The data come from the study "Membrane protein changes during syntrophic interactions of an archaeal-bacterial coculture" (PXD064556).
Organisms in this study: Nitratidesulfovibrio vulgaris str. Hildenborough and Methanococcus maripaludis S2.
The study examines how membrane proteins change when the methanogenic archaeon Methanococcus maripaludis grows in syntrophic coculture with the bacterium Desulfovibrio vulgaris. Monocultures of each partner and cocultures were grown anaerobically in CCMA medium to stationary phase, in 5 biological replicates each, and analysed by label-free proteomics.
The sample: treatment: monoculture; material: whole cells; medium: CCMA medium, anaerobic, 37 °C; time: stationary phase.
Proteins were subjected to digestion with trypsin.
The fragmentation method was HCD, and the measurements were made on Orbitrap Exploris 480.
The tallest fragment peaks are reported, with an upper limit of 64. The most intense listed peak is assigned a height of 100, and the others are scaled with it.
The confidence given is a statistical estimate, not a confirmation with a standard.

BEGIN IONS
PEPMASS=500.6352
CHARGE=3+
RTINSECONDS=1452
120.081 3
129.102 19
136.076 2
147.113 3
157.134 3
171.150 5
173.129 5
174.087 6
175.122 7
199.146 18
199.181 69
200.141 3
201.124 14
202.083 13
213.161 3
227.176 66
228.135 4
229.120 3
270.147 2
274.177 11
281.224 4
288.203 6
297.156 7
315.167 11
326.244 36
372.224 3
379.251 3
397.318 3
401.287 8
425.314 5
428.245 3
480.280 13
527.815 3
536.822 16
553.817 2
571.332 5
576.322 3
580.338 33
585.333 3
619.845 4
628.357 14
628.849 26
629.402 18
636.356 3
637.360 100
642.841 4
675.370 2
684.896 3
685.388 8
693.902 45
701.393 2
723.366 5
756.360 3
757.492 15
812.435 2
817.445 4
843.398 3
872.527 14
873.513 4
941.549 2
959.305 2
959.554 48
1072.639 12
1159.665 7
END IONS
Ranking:
#1 IINSLSDKEVILR: very high
PTMs: none | Elemental formula: C66H118N18O21 | Calculated monoisotopic mass: 1498.8719 Da | From protein: Uncharacterized protein (MMP0373, Q6M098) | Position in protein: 7-19 | Neutral mass: 1498.884 Da
Fragment assignments:
ion	m/z
y1	175.12
y2	288.20
y3	401.29
y5	629.40
y6	757.49
y6^2	379.25
y7	872.53
y8	959.55
y8^2	480.28
y9	1072.64
y9^2	536.82
y10	1159.67
y10^2	580.34
y11^2	637.36
y12^2	693.90
b2	227.18
b4	428.25
y8-H2O	941.55
y9-H2O^2	527.82
y10-H2O^2	571.33
y11-NH3^2	628.85
y12-H2O^2	684.90
y12-NH3^2	685.39
a2	199.18
internal SL-CO	173.13
internal NS-CO	174.09
internal IN-CO	200.14
internal SL	201.12
internal NS	202.08
internal VI	213.16
internal IN	228.14
internal EV	229.12
internal INS-H2O	297.16
internal INS	315.17
internal VIL	326.24